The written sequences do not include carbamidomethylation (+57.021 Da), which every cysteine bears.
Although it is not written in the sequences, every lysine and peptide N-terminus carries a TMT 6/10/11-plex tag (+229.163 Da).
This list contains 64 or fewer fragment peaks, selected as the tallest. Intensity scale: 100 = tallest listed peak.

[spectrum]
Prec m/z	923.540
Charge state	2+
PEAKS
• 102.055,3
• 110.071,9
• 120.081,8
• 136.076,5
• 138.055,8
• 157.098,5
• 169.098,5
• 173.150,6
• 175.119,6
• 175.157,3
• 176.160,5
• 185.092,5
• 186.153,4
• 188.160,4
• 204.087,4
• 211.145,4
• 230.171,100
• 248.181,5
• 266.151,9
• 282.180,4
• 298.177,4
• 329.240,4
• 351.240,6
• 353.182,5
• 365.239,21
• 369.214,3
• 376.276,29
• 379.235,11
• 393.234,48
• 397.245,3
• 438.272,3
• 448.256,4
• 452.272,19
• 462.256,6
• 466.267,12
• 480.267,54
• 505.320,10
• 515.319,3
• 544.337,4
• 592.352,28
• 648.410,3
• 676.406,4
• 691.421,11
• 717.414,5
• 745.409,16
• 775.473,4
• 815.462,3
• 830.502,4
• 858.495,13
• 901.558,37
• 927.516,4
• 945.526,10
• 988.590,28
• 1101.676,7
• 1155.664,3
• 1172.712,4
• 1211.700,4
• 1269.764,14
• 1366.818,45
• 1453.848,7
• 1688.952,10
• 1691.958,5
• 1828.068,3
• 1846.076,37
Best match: YSPPAISPLVSEK
Match confidence: secure, 99%
Modified residues: only the fixed ones; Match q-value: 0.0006; Measured neutral mass: 1845.065 Da
Peak identities: {"imm E": 102.055, "imm Y": 136.076, "internal-SP-CO": 157.098, "internal-PA": 169.098, "internal-SP": 185.092, "internal-PL": 211.145, "whole tag": 230.171, "internal-PPA": 266.151, "internal-PAI": 282.180, "internal-ISP": 298.177, "internal-SPPA": 353.182, "a1": 365.239, "internal-PAIS": 369.214, "y1": 376.276, "internal-PPAI": 379.235, "b1": 393.234, "internal-SPLV": 397.245, "a2": 452.272, "b2-H2O": 462.256, "internal-PPAIS": 466.267, "b2": 480.267, "y2": 505.320, "y3": 592.352, "y4": 691.421, "a5": 717.414, "b5": 745.409, "a6": 830.502, "b6": 858.495, "y6": 901.558, "b7-H2O": 927.516, "b7": 945.526, "y7": 988.590, "y8": 1101.676, "b9": 1155.664, "y9": 1172.712, "y10": 1269.764, "y11": 1366.818, "y12": 1453.848, "parent": 1846.076}

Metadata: Sample source (organism): Homo sapiens. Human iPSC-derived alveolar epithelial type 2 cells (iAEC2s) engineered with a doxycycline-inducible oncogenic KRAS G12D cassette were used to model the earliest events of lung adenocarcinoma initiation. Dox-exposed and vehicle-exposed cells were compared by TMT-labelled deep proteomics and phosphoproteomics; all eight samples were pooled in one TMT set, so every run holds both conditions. Recorded for this sample: strain: iPSC line with NKX2-1 GFP and SFTPC tdTomato reporters; material: iPSC-derived alveolar epithelial type 2 cells; genotype: doxycycline-inducible KRAS G12D in AAVS1; extract: whole proteome; tmt mix: doxycycline vs vehicle. Digestion of the proteins employed trypsin. The instrument used was Q Exactive HF-X. Processing: isotope clusters collapsed and converted to charge 1; other peaks left as measured.